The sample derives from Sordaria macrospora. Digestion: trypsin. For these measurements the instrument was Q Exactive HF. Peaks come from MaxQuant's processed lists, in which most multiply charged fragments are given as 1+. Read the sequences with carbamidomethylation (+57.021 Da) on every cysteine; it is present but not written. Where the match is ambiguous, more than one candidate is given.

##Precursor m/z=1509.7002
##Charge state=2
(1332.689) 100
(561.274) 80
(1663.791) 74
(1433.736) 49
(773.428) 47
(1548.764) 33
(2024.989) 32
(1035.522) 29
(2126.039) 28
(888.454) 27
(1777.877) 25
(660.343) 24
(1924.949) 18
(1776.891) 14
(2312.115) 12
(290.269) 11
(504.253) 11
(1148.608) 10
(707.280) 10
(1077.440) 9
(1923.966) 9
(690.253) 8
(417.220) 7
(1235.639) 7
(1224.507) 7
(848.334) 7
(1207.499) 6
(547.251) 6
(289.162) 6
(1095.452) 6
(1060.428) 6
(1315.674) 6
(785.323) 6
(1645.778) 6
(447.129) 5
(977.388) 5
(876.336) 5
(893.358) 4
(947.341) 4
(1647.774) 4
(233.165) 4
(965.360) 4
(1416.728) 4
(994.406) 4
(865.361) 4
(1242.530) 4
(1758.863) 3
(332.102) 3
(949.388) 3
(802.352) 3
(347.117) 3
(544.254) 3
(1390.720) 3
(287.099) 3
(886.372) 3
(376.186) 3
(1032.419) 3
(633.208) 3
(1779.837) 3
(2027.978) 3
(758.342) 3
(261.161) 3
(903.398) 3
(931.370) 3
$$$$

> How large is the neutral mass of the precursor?
In daltons, 3017.386, from (m/z − 1.00728) × 2.

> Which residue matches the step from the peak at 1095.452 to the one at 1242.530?
A residue mass of 147.068, that of phenylalanine (F), matches the observed gap of 147.078.

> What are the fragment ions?
y2 +NR	289.162
y3 +Q	417.220
y4 +S	504.253
y5 +G	561.274
y6 +V	660.343
y7 +L	773.428
y8 +D	888.454
y9 +F	1035.522
y10 +L	1148.608
y11 +S	1235.639
y12 +P	1332.689
y13 +T	1433.736
y14 +D	1548.764
y15 +D	1663.791
y18 +TFI	2024.989
y19 +T	2126.039
y20 +W	2312.115
b2 +FI	261.161
b3 +D	376.186
b5 +GN	547.251
b6 +C	707.280
b7 +W	893.358
b8 +T	994.406
b9 +T	1095.452
b10 +F	1242.530
y12-NH3	1315.674
y15-H2O	1645.778
y16-H2O	1758.863
b6-NH3	690.253
b7-NH3	876.336
b8-NH3	977.388
b9-H2O	1077.440
b10-H2O	1224.507
a2	233.165
a7	865.361
int DGN	287.099
int GNC	332.102
int CW	347.117
int DGNC	447.129

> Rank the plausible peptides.
FIDGNCWTTFIDDTPSLFDLVGSQNR
Match confidence: 0.99